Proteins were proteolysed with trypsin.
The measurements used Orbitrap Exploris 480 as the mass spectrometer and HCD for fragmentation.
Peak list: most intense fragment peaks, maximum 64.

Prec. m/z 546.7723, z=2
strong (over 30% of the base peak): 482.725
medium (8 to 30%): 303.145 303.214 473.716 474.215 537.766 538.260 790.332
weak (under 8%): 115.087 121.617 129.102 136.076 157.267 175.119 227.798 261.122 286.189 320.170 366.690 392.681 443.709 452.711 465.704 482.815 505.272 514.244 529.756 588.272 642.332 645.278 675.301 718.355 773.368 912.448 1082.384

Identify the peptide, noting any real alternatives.
YRMHSDRK
Estimated probability: 99%
Other possibilities: -

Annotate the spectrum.
p-17^2 (538.260); b_6 (790.332); b_7^2 iso1 (474.215); y_2 (303.214); b_7^2 (473.716); p-18^2 (537.766); b_2-17 (303.145); y_6 (773.368); y_5 (642.332); b_2 (320.170); imm. Y (136.076); y_4 (505.272); y_1-18 (129.102); b_4 (588.272); b_5 (675.301); y_2-17 (286.189); y_7-17 (912.448)